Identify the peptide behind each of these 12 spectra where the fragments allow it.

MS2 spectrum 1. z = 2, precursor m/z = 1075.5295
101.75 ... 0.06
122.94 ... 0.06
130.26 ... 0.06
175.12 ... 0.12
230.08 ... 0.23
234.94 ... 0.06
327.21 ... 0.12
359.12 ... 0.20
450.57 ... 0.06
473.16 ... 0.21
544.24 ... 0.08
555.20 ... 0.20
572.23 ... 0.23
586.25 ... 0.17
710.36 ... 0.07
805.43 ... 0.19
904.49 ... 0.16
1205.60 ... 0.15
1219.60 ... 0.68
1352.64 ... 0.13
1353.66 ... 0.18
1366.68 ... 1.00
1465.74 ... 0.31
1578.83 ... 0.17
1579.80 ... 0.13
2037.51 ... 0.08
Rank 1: NDENVLVFGE[Methyl]DVGVNGGVFR, probability 0.60 or NDENVLVFGED[Methyl]VGVNGGVFR, probability 0.25
Annotation (first sequence):
m/z 1366.68: y13
m/z 1219.60: y12
m/z 1465.74: y14
m/z 572.23: b5
m/z 230.08: b2
m/z 473.16: b4
m/z 555.20: b5-NH3
m/z 359.12: b3
m/z 805.43: y8
m/z 1578.83: y15
m/z 904.49: y9
m/z 327.21: int. NVL
m/z 175.12: y1
m/z 544.24: a5

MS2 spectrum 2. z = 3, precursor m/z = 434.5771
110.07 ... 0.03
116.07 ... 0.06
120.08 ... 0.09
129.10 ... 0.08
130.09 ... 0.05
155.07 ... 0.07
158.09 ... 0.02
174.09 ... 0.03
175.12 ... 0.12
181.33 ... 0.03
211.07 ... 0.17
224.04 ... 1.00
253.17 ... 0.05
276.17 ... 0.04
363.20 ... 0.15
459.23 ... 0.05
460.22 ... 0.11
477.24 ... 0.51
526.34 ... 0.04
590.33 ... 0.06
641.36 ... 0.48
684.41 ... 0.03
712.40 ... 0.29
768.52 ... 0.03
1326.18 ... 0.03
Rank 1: LRIE[Methyl]DALNSTR, probability 0.85
Annotation:
m/z 477.24: y4
m/z 641.36: b5
m/z 712.40: b6
m/z 363.20: y3
m/z 175.12: y1
m/z 460.22: y4-NH3
m/z 590.33: y5
m/z 459.23: y4-H2O
m/z 253.17: b2-NH3
m/z 276.17: y2
m/z 526.34: b4
m/z 158.09: y1-NH3

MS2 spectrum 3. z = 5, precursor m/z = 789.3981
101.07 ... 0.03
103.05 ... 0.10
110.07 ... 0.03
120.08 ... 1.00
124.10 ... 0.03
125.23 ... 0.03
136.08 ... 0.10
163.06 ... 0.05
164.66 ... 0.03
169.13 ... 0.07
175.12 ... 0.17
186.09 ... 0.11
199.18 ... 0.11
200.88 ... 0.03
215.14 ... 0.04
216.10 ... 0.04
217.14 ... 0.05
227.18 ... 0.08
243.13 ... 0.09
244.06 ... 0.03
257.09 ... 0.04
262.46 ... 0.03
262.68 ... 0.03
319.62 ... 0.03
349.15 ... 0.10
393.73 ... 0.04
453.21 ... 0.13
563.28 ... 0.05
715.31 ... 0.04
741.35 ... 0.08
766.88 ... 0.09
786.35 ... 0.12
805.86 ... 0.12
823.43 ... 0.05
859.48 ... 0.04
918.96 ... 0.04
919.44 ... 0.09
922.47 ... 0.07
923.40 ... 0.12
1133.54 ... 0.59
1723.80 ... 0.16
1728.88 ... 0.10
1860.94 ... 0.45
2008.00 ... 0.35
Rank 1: LMN[Deamidated]AGIRPHNNVVDITNFVLLEYGQPLHAFDYDR, probability 0.40 or LMNAGIRPHN[Deamidated]NVVDITNFVLLEYGQPLHAFDYDR, probability 0.25 or LMNAGIRPHNN[Deamidated]VVDITNFVLLEYGQPLHAFDYDR, probability 0.20
Annotation (first sequence):
m/z 120.08: imm. F
m/z 1133.54: y9
m/z 1860.94: b17
m/z 2008.00: b18
m/z 175.12: y1
m/z 1723.80: y14
m/z 453.21: y3
m/z 923.40: y7
m/z 786.35: y6
m/z 805.86: y13²⁺
m/z 199.18: int. LL-CO
m/z 186.09: int. GQ
m/z 1728.88: b16-H2O
m/z 349.15: y5-H2O²⁺
m/z 136.08: imm. Y
m/z 766.88: b14²⁺
m/z 243.13: int. LE
m/z 227.18: int. LL
m/z 741.35: y12²⁺
m/z 922.47: b17-NH3²⁺
m/z 823.43: b15²⁺
m/z 217.14: a2
m/z 918.96: y15²⁺
m/z 715.31: y5
m/z 216.10: int. TN
m/z 215.14: int. IT
m/z 101.07: imm. Q
m/z 110.07: imm. H

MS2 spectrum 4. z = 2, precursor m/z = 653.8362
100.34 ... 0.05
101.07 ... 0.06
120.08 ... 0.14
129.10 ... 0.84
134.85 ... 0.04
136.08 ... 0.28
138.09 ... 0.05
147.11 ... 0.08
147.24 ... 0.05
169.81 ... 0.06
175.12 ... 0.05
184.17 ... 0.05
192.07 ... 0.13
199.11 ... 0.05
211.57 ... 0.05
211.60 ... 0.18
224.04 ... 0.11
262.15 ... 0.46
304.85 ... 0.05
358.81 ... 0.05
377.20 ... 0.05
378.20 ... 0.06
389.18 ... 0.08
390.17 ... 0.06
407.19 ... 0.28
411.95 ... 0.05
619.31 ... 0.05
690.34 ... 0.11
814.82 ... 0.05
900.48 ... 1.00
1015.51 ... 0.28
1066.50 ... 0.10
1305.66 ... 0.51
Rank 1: KYDPLAVE[Methyl]DSR, probability 0.60 or KYDPLAVED[Methyl]SR, probability 0.25
Annotation (first sequence):
m/z 900.48: y8
m/z 262.15: y2
m/z 1015.51: y9
m/z 407.19: b3
m/z 136.08: imm. Y
m/z 690.34: y6
m/z 389.18: b3-H2O
m/z 390.17: b3-NH3
m/z 619.31: y5
m/z 175.12: y1

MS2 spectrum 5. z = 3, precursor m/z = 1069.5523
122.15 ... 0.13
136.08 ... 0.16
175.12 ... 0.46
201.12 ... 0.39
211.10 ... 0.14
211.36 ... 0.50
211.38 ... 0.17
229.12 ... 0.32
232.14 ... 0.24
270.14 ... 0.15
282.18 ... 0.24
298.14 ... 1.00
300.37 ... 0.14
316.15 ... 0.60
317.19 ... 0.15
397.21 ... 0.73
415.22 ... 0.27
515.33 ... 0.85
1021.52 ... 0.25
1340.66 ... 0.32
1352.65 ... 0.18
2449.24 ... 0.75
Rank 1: DLSVIETPPENRFPVQTYVVEYN[Deamidated]GALVR, probability 0.40 or DLSVIETPPEN[Deamidated]RFPVQTYVVEYNGALVR, probability 0.10
Annotation (first sequence):
m/z 298.14: b3-H2O
m/z 515.33: y5
m/z 2449.24: y21
m/z 397.21: y7²⁺
m/z 316.15: b3
m/z 175.12: y1
m/z 201.12: a2
m/z 229.12: b2
m/z 415.22: b4
m/z 1021.52: y9
m/z 136.08: imm. Y

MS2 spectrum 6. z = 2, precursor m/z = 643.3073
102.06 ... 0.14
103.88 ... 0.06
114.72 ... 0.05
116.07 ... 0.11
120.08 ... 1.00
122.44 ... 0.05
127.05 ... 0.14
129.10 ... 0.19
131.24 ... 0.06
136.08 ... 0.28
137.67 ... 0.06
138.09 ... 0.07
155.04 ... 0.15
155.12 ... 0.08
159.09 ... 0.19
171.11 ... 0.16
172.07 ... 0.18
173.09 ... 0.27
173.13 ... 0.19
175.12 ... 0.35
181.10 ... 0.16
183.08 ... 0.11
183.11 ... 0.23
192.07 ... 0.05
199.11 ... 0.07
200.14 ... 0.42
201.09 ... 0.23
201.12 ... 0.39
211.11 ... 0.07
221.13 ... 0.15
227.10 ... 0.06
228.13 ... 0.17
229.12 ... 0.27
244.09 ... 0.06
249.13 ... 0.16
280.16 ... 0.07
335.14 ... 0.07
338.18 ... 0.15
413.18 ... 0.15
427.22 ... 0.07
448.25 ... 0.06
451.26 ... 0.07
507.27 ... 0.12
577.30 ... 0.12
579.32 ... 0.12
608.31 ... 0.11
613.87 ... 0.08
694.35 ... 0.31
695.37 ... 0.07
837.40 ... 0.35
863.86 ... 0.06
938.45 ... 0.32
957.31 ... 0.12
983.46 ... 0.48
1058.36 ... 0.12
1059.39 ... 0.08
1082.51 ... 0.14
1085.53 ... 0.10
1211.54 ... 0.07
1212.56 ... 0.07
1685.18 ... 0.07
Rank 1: EAFTE[Methyl]DQIYR, probability 0.90
Annotation:
m/z 120.08: imm. F
m/z 837.40: y6
m/z 175.12: y1
m/z 938.45: y7
m/z 694.35: y5
m/z 136.08: imm. Y
m/z 173.09: a2
m/z 201.09: b2
m/z 338.18: y2
m/z 102.06: a1
m/z 579.32: y4
m/z 183.08: b2-H2O
m/z 1085.53: y8
m/z 451.26: y3

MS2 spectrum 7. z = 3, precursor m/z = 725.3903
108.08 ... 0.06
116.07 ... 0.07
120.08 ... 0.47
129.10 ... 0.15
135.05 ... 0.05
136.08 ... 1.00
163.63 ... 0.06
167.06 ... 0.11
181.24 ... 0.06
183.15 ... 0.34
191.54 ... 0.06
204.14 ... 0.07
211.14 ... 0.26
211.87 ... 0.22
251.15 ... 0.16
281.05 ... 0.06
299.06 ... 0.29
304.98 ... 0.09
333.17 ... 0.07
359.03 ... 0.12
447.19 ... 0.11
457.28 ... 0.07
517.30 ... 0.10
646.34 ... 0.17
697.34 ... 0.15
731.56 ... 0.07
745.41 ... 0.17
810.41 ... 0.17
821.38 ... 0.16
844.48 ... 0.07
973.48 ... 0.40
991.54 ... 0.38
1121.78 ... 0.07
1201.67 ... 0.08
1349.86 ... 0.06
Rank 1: LHPSDFIYPIFVVEGLE[Methyl]GK, probability 0.55 or LHPSDFIYPIFVVE[Methyl]GLEGK, probability 0.25
Annotation (first sequence):
m/z 136.08: imm. Y
m/z 120.08: imm. F
m/z 973.48: b8
m/z 991.54: y9
m/z 183.15: int. PI-CO
m/z 211.14: int. PI
m/z 745.41: y7
m/z 646.34: y6
m/z 810.41: b7
m/z 251.15: b2
m/z 129.10: y1-H2O
m/z 697.34: b6
m/z 447.19: int. PSDF
m/z 517.30: y5
m/z 1201.67: y11
m/z 844.48: y8
m/z 204.14: y2
m/z 457.28: int. PIFV

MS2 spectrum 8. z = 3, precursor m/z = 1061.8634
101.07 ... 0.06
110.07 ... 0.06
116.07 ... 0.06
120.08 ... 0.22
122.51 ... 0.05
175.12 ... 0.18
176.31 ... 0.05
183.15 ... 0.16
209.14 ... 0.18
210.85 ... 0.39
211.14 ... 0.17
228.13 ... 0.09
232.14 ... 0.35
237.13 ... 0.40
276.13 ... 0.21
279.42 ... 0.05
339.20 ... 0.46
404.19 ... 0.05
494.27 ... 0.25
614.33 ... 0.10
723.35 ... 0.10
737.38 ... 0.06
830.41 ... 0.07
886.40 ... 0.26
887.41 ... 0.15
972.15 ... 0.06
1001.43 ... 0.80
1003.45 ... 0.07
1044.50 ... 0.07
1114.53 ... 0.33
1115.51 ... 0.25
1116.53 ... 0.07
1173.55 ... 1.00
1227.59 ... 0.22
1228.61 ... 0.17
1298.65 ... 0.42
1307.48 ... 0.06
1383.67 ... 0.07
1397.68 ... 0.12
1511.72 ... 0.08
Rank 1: unidentified

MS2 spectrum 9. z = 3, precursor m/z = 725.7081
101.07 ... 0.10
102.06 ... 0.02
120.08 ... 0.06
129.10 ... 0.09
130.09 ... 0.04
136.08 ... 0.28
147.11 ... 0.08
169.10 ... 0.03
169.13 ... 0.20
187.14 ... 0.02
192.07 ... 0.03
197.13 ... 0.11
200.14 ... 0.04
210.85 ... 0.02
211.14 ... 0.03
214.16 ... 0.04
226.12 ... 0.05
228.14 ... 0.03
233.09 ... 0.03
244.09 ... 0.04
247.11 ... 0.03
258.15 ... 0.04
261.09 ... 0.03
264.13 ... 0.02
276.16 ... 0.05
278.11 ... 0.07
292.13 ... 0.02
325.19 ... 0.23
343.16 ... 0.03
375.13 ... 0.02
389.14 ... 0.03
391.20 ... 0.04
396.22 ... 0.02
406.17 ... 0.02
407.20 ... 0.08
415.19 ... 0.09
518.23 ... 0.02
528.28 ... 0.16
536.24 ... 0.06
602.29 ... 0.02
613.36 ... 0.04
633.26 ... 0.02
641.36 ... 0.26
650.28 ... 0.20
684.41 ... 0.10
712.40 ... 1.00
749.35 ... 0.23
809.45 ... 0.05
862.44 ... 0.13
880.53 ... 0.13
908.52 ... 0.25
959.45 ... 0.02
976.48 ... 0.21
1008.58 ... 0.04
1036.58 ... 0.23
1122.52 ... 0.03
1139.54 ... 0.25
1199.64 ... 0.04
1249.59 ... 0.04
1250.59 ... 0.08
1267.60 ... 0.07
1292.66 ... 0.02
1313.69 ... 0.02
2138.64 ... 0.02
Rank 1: RE[Methyl]DLIAPVQYNLVNEMEK, probability 0.45 or R[Methyl]EDLIAPVQYNLVNEMEK, probability 0.25 or RED[Methyl]LIAPVQYNLVNEMEK, probability 0.20
Annotation (first sequence):
m/z 712.40: b6
m/z 136.08: imm. Y
m/z 641.36: b5
m/z 908.52: b8
m/z 1139.54: y9
m/z 325.19: int. PVQ
m/z 1036.58: b9
m/z 749.35: y6
m/z 976.48: y8
m/z 169.13: int. PV-CO
m/z 650.28: y5
m/z 528.28: b4
m/z 862.44: y7
m/z 880.53: a8
m/z 197.13: int. PV
m/z 684.41: a6
m/z 101.07: imm. Q
m/z 415.19: b3
m/z 129.10: y1-H2O
m/z 407.20: y3
m/z 147.11: y1
m/z 278.11: int. YN
m/z 1267.60: y10
m/z 536.24: y4
m/z 809.45: b7
m/z 276.16: y2
m/z 1249.59: y10-H2O
m/z 1199.64: b10
m/z 258.15: y2-H2O
m/z 244.09: int. NE
m/z 130.09: y1-NH3
m/z 613.36: a5
m/z 200.14: int. VQ-CO
m/z 1008.58: a9
m/z 391.20: int. VQY
m/z 228.14: int. VQ
m/z 261.09: int. EM
m/z 343.16: int. VNE
m/z 169.10: int. AP
m/z 1122.52: y9-NH3
m/z 233.09: int. EM-CO
m/z 396.22: b7-H2O²⁺
m/z 102.06: imm. E
m/z 292.13: int. QY
m/z 406.17: int. QYN
m/z 264.13: int. QY-CO
m/z 1313.69: b11
m/z 959.45: y8-NH3
m/z 375.13: int. NEM
m/z 602.29: int. PVQYN
m/z 518.23: y4-H2O

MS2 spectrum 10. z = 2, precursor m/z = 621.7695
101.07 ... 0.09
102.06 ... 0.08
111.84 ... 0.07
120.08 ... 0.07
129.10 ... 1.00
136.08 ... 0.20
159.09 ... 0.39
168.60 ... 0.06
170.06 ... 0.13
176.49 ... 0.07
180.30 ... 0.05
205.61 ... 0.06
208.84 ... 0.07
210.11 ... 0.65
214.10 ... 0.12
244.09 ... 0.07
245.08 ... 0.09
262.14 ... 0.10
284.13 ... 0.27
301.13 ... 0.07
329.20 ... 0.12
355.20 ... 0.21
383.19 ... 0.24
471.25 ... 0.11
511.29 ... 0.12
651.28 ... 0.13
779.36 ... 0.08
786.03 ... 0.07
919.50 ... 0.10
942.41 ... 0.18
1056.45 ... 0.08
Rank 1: WNYQNSTC[+71.0371]R, probability 0.90
Annotation:
m/z 159.09: imm. W
m/z 136.08: imm. Y
m/z 942.41: y7
m/z 651.28: y5
m/z 101.07: imm. Q
m/z 1056.45: y8
m/z 779.36: y6
m/z 301.13: b2

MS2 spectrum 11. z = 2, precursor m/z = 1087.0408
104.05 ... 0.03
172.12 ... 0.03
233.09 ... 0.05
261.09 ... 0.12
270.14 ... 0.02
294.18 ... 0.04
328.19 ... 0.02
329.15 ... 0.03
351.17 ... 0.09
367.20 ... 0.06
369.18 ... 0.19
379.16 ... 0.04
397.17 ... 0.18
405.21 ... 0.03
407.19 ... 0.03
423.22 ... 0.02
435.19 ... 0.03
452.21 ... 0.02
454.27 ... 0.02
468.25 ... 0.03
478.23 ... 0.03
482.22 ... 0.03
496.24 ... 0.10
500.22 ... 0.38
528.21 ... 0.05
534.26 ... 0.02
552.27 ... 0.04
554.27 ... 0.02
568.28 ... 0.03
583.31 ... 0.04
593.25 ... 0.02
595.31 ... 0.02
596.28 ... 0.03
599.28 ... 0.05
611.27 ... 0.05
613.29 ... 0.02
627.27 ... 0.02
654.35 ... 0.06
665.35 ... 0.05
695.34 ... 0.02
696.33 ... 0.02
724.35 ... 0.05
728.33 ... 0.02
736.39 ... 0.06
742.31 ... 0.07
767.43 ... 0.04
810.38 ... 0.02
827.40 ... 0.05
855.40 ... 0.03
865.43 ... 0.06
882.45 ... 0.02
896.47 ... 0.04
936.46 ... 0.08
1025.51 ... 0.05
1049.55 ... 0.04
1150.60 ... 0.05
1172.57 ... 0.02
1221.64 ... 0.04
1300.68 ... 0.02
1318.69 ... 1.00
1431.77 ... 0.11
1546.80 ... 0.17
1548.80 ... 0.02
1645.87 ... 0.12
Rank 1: MEN[Ammonia-loss]GIVDLPATLAEALEEFK, probability 0.70
Annotation:
m/z 1318.69: y12
m/z 500.22: a5
m/z 397.17: int. EN[Ammonia-loss]GI
m/z 1546.80: y14
m/z 1645.87: y15
m/z 261.09: b2
m/z 1431.77: y13
m/z 936.46: y8
m/z 742.31: b7
m/z 736.39: y6
m/z 367.20: int. N[Ammonia-loss]GIV
m/z 865.43: y7
m/z 1150.60: y10
m/z 665.35: y5
m/z 528.21: b5
m/z 233.09: a2
m/z 827.40: a8
m/z 1221.64: y11
m/z 1049.55: y9
m/z 583.31: int. PATLAE
m/z 552.27: y4
m/z 294.18: y2
m/z 855.40: b8
m/z 104.05: imm. M
m/z 405.21: y3-H2O
m/z 454.27: int. PATLA
m/z 423.22: y3
m/z 1300.68: y12-H2O
m/z 534.26: y4-H2O
m/z 328.19: int. IVD
m/z 270.14: int. PAT

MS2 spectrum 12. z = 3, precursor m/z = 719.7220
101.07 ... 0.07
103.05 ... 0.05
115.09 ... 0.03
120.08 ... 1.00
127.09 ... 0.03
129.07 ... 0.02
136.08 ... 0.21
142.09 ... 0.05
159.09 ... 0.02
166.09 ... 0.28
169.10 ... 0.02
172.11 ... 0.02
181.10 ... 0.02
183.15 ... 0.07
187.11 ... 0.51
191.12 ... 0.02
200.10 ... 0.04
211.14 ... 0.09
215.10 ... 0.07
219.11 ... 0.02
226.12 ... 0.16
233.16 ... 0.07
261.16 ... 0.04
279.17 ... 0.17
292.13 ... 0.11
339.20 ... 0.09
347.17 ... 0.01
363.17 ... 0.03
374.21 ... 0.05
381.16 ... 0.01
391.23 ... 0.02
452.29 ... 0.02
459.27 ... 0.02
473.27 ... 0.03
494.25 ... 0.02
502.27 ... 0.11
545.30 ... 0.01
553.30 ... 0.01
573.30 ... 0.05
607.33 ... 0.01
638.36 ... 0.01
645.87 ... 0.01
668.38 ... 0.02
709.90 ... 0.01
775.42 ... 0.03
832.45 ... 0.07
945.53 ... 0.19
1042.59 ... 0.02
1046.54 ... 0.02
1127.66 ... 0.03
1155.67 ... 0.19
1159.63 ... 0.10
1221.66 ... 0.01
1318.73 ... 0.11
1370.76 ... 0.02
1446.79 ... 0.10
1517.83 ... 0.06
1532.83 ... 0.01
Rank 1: DVPQLIWHGLPLYQAFLF, probability 0.90
Annotation:
m/z 120.08: imm. F
m/z 187.11: a2
m/z 166.09: y1
m/z 136.08: imm. Y
m/z 279.17: y2
m/z 226.12: int. PQ
m/z 292.13: int. YQ
m/z 502.27: int. PLYQ
m/z 1159.63: b10
m/z 339.20: int. PQL
m/z 211.14: int. LP
m/z 183.15: int. LP-CO
m/z 215.10: b2
m/z 101.07: imm. Q
m/z 573.30: int. PLYQA
m/z 374.21: int. PLY
m/z 261.16: y2-H2O
m/z 200.10: int. QA
m/z 363.17: int. YQA
m/z 775.42: int. PQLIWH
m/z 452.29: int. PQLI
m/z 219.11: int. AF
m/z 191.12: int. AF-CO
m/z 159.09: imm. W
m/z 1046.54: b9
m/z 172.11: int. QA-CO
m/z 494.25: int. IWHG
m/z 381.16: int. WHG
m/z 638.36: int. PQLIW
m/z 1532.83: b13
m/z 553.30: b5
m/z 347.17: int. QAF

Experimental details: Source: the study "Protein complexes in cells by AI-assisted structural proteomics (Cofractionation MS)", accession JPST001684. The sample derives from Bacillus subtilis subsp. subtilis str. 168. enzyme=trypsin. The mass spectrometer was Q Exactive.